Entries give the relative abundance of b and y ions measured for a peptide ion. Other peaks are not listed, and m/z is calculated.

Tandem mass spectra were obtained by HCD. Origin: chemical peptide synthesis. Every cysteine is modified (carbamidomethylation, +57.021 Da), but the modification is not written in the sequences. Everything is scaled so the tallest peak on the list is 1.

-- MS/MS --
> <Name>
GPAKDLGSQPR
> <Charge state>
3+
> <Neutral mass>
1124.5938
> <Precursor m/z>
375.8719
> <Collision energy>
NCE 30
#M/Z	I	Annotation
136.589	0.07	y2 2+
155.081	0.20	b2
175.119	0.32	y1
226.119	0.08	b3
235.124	0.02	b5 2+
244.135	0.04	y4 2+
272.172	1.00	y2
291.666	0.03	b6 2+
320.177	0.02	b7 2+
354.214	0.05	b4
363.693	0.01	b8 2+
400.230	0.22	y3
450.749	0.08	y8 2+
469.241	0.14	b5
486.267	0.10	y9 2+
487.262	0.35	y4
544.284	0.53	y5
582.325	0.05	b6
639.346	0.13	b7
657.368	0.17	y6
726.378	0.04	b8
772.395	0.38	y7
900.490	0.01	y8

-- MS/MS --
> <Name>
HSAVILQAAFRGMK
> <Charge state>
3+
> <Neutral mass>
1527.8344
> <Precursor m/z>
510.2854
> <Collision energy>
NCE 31
#M/Z	I	Annotation
147.113	0.66	y1
225.098	0.26	b2
311.190	0.06	b6 2+
375.219	0.06	b7 2+
390.713	0.08	y7 2+
395.204	0.47	b4
491.276	0.05	y4
508.288	1.00	b5
617.360	0.22	y11 2+
621.372	0.35	b6
626.352	0.07	b12 2+
638.344	0.20	y5
652.879	0.07	y12 2+
696.395	0.20	y13 2+
709.381	0.55	y6
749.430	0.08	b7
780.419	0.79	y7
820.468	0.08	b8
908.477	0.37	y8
1021.561	0.14	y9

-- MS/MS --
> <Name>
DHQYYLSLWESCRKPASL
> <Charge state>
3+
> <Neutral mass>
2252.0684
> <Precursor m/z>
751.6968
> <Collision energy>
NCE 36
#M/Z	I	Annotation
110.071	0.13	imm H
132.102	0.03	y1
219.134	0.07	y2
253.093	1.00	b2
290.171	0.01	y3
381.152	0.36	b3
387.224	0.10	y4
416.229	0.01	y7 2+
454.201	0.01	b7 2+
459.745	0.04	y8 2+
515.319	0.03	y5
524.266	0.03	y9 2+
544.215	0.17	b4
617.306	0.06	y10 2+
671.420	0.03	y6
673.848	0.02	y11 2+
707.278	0.13	b5
717.364	0.06	y12 2+
773.906	0.04	y13 2+
820.362	0.07	b6
831.451	0.05	y7
855.438	0.04	y14 2+
907.394	0.05	b7
918.483	0.19	y8
936.969	0.04	y15 2+
1000.999	0.02	y16 2+
1020.479	0.03	b8
1047.525	0.23	y9
1233.604	0.16	y10
1346.688	0.04	y11
1433.721	0.04	y12

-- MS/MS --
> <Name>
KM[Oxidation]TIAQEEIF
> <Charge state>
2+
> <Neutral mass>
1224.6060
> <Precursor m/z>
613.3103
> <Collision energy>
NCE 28
#M/Z	I	Annotation
166.086	0.38	y1
276.138	0.02	b2
279.170	0.25	y2
281.157	0.01	b5 2+
345.186	0.05	b6 2+
377.185	0.02	b3
408.213	0.01	y3
409.707	0.22	b7 2+
474.229	0.33	b8 2+
490.269	0.13	b4
530.771	0.02	b9 2+
537.255	0.01	y4
561.307	0.13	b5
665.314	0.01	y5
689.365	0.18	b6
736.351	0.01	y6
818.408	0.21	b7
947.450	1.00	b8
1060.534	0.18	b9

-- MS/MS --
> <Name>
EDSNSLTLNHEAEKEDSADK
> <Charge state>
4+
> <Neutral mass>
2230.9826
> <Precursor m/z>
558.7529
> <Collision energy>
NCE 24
#M/Z	I	Annotation
147.113	0.04	y1
245.077	0.06	b2
262.140	0.01	y2
332.109	0.01	b3
332.643	0.01	y6 2+
396.690	0.01	y7 2+
420.209	0.04	y4
446.152	0.01	b4
458.204	0.10	y12 3+
461.212	0.01	y8 2+
495.899	0.26	y13 3+
496.730	0.03	y9 2+
523.578	0.03	b14 3+
529.581	1.00	y14 3+
533.184	0.02	b5
535.236	0.02	y5
561.251	0.05	y10 2+
567.276	0.55	y15 3+
596.287	0.65	y16 3+
629.781	0.04	y11 2+
634.301	0.16	y17 3+
663.312	0.22	y18 3+
686.802	0.09	y12 2+
701.654	0.04	y19 3+
720.815	0.02	b13 2+
743.344	0.06	y13 2+
784.863	0.01	b14 2+
792.373	0.01	y7
793.868	0.14	y14 2+
850.410	0.02	y15 2+
893.926	0.03	y16 2+
921.416	0.01	y8

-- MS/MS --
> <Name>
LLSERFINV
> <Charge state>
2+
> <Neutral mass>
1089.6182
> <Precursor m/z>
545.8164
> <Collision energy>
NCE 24
#M/Z	I	Annotation
118.086	0.04	y1
227.175	0.33	b2
232.129	0.24	y2
314.207	0.02	b3
345.213	0.01	y3
373.713	0.01	b6 2+
430.255	0.01	b7 2+
432.732	0.02	y7 2+
487.277	0.12	b8 2+
489.274	0.03	y8 2+
492.282	0.01	y4
599.351	0.02	b5
648.383	0.03	y5
746.420	0.05	b6
777.425	0.05	y6
859.504	0.36	b7
864.457	1.00	y7
973.547	0.08	b8
977.541	0.11	y8

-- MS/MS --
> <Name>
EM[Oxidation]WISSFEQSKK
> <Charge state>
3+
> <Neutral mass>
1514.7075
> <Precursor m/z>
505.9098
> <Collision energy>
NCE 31
#M/Z	I	Annotation
147.113	0.50	y1
275.208	0.19	y2
277.085	0.18	b2
310.174	0.05	y5 2+
362.240	0.20	y3
383.708	0.23	y6 2+
427.224	0.26	y7 2+
463.165	0.09	b3
470.740	1.00	y8 2+
490.298	0.28	y4
527.282	0.48	y9 2+
576.249	0.06	b4
619.341	0.46	y5
620.322	0.66	y10 2+
693.840	0.05	y11 2+
750.313	0.02	b6
766.409	0.23	y6
853.441	0.25	y7
940.473	0.89	y8
1053.557	0.11	y9

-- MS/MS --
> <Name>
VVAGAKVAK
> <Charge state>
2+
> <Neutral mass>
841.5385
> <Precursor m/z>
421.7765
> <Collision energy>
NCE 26
#M/Z	I	Annotation
147.113	0.08	y1
199.144	0.32	b2
322.708	0.17	y7 2+
372.242	0.18	y8 2+
573.372	0.15	y6
644.409	1.00	y7
743.477	0.07	y8

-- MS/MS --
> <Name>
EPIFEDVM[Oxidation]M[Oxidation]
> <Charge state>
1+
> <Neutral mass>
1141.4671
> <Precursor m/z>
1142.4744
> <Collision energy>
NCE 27
#M/Z	I	Annotation
166.053	0.04	y1
227.103	0.01	b2
313.089	1.00	y2
340.187	0.05	b3
412.157	0.27	y3
487.255	0.16	b4
527.184	0.20	y4
616.298	0.14	b5
656.227	0.11	y5
731.325	0.23	b6
803.295	0.27	y6
830.393	0.38	b7
916.379	0.03	y7
977.428	0.12	b8
1013.432	0.03	y8

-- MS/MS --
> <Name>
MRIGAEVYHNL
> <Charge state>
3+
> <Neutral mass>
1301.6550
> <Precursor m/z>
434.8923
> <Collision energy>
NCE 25
#M/Z	I	Annotation
132.102	0.56	y1
229.631	0.03	b4 2+
246.145	0.02	y2
265.149	0.06	b5 2+
273.637	0.04	y4 2+
288.149	0.07	b2
323.171	0.14	y5 2+
329.671	0.15	b6 2+
379.205	0.02	b7 2+
383.204	0.25	y3
401.233	0.04	b3
458.254	0.25	b4
529.292	0.56	b5
546.267	0.64	y4
586.287	0.20	b10 2+
645.336	0.33	y5
658.334	1.00	b6
757.403	0.09	b7
774.378	0.08	y6
920.466	0.03	b8

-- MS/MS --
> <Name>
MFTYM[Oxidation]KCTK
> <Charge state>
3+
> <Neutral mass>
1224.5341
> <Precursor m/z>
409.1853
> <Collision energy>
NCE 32
#M/Z	I	Annotation
147.113	0.58	y1
248.160	0.28	y2
279.116	0.09	b2
342.164	0.17	y5 2+
380.164	0.05	b3
408.191	1.00	y3
423.696	0.55	y6 2+
474.220	0.68	y7 2+
536.286	0.81	y4
547.754	0.38	y8 2+
683.321	0.67	y5
846.385	0.56	y6
947.432	0.13	y7

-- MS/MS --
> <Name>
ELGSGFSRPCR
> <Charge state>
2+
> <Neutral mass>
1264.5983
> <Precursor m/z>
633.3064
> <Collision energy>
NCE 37
#M/Z	I	Annotation
175.119	0.68	y1
243.134	0.22	b2
300.155	0.07	b3
335.150	0.05	y2
338.171	0.04	y5 2+
387.187	0.02	b4
411.706	0.05	y6 2+
432.202	0.92	y3
440.216	0.12	y7 2+
483.732	0.09	y8 2+
512.243	0.22	y9 2+
568.785	1.00	y10 2+
588.303	0.10	y4
675.336	0.05	y5
822.404	0.06	y6
834.410	0.20	b8
879.425	0.05	y7
1023.479	0.23	y9
1091.494	0.10	b10

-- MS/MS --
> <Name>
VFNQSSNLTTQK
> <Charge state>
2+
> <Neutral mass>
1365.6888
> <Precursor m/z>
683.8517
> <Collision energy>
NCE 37
#M/Z	I	Annotation
147.113	0.29	y1
247.144	0.73	b2
275.171	0.32	y2
361.187	0.24	b3
376.219	0.86	y3
477.267	0.97	y4
489.246	0.04	b4
576.278	0.02	b5
590.351	0.35	y5
704.394	0.30	y6
791.426	0.58	y7
878.458	1.00	y8
890.437	0.02	b8
1006.516	0.22	y9
1120.559	0.38	y10
1267.628	0.05	y11

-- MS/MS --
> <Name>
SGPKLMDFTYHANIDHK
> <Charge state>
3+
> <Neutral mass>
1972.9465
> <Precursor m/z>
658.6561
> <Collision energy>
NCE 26
#M/Z	I	Annotation
147.113	0.16	y1
242.114	0.04	b3
284.172	0.56	y2
399.199	0.04	y3
417.714	0.15	y7 2+
483.293	0.03	b5
623.304	0.23	y10 2+
626.326	0.19	y5
639.303	0.22	b11 2+
674.821	0.14	b12 2+
697.363	0.23	y6
729.360	0.17	b7
731.843	0.16	b13 2+
746.338	0.04	y12 2+
788.385	0.26	b14 2+
802.880	0.13	y13 2+
834.422	0.06	y7
845.898	1.00	b15 2+
914.428	0.13	b16 2+
915.454	0.05	y15 2+
977.476	0.06	b9
1140.539	0.15	b10